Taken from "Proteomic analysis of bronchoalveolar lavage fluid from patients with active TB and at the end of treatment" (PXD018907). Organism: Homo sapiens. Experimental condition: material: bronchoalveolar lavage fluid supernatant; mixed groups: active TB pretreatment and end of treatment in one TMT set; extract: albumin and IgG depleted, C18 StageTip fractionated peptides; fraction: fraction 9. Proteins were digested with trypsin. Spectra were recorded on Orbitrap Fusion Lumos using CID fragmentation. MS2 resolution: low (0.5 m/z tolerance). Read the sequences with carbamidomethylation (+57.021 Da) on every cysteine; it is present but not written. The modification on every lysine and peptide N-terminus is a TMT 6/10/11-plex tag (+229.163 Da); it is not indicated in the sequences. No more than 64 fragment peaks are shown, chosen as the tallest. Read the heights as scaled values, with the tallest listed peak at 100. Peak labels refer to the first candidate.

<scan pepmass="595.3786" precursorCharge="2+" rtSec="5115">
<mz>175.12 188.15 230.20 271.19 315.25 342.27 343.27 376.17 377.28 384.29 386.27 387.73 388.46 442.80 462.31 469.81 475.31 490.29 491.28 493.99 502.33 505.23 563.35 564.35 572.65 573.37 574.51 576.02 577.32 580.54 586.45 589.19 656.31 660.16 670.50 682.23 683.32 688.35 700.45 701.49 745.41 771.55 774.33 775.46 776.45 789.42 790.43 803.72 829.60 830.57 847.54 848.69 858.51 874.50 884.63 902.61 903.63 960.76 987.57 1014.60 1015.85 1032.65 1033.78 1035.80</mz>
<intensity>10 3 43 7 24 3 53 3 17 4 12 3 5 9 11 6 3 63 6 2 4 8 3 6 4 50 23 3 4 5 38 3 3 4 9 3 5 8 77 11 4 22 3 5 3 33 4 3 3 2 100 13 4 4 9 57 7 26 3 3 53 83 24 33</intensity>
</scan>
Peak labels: y1 +R = 175.12 | y4 +TLI = 502.33 | y6 +PT = 700.45 | y7 +F = 847.54 | b1 +L = 343.27 | b2 +F = 490.29 | b4 +PT = 688.35 | b5 +T = 789.42 | b6 +L = 902.61 | y2-NH3 = 271.19 | y3-NH3 = 384.29 | y6-NH3 = 683.32 | y7-H2O = 829.60 | b4-H2O = 670.50 | b5-H2O = 771.55 | b6-H2O = 884.63 | a1 = 315.25 | a2 = 462.31 | prec-H2O^2+ = 586.45 | b2 M+1 = 491.28 | y6 M+1 = 701.49 | b5 M+1 = 790.43 | y7 M+1 = 848.69 | b6 M+1 = 903.63
Call: LFPTTLIR
Estimated probability: 0.99
Modifications: only the fixed ones; Chemical formula: C54[13C]4H97N12[15N]O13; Theoretical neutral mass: 1188.7433 Da; Matched intensity: 55%; Cleavages seen: 6 of 7; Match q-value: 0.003; From protein: Protein LEG1 homolog (LEG1, Q6P5S2); Specificity: one end was not made by the enzyme; Stretches of unproven order: P3-T4